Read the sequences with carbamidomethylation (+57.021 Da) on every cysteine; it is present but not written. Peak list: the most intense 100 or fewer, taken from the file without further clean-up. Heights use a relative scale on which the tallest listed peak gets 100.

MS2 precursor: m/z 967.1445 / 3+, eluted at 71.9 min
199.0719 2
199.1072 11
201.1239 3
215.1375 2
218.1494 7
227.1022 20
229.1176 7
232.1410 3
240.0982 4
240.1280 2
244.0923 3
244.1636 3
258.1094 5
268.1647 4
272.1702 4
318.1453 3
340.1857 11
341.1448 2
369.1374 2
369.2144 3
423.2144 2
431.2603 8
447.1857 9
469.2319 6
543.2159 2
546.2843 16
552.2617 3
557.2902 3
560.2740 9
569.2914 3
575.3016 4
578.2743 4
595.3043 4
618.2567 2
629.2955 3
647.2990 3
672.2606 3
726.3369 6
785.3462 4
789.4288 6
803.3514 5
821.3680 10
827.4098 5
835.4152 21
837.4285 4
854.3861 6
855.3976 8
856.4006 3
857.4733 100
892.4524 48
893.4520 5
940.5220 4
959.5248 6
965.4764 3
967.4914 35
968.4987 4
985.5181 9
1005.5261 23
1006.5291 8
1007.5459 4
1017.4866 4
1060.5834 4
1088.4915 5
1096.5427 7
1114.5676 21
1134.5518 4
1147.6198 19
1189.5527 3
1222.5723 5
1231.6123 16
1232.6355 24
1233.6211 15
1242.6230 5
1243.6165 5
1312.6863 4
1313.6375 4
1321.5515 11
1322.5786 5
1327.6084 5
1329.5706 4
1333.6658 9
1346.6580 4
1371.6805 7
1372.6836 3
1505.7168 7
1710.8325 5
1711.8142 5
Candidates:
- SSSPGYELPVATPEIEQEQPTIDNVAK [0.90]
Modified residues: none | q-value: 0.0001 | Protein: Involucrin repeat protein (SMACR_04816, A0A8S8ZXQ8) | Location: 3726-3752 | Taxon: Sordaria macrospora | Measured neutral mass: 2898.412 Da
Ions assigned: 218.1494: y2 +AK; 431.2603: y4 +NV; 546.2843: y5 +D; 857.4733: y8 +PTI; 985.5181: y9 +Q; 1114.5676: y10 +E; 1242.6230: y11 +Q; 1371.6805: y12 +E; 1710.8325: y15 +PEI; 821.3680: b8; 1017.4866: b10 +PV; 1189.5527: b12 +AT; 201.1239: y2-NH3; 1096.5427: y10-H2O; 1233.6211: y22-H2O 2+; 244.0923: b3-H2O; 341.1448: b4-H2O; 803.3514: b8-H2O; 268.1647: internal PVA; 318.1453: internal PGY; 340.1857: internal ELP; 369.2144: internal PVAT; 447.1857: internal PGYE; 595.3043: internal PVATPE; 1243.6165: y11 isotope; 1372.6836: y12 isotope

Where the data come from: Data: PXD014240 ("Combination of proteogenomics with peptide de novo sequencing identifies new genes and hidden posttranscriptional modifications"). Derived from Sordaria macrospora. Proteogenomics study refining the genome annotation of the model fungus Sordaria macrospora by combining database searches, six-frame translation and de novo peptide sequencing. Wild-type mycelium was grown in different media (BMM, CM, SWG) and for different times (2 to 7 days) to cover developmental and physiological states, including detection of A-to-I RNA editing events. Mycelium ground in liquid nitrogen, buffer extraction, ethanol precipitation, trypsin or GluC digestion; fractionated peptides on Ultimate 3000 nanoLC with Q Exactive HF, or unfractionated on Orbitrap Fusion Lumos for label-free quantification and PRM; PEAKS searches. Sample conditions: strain: R19027 (wild type); genotype: wild type; genome: PRJNA391581; material: mycelium; time: 7 days; medium: BMM liquid medium; method: trypsin digestion, pH 8. The protease used was trypsin.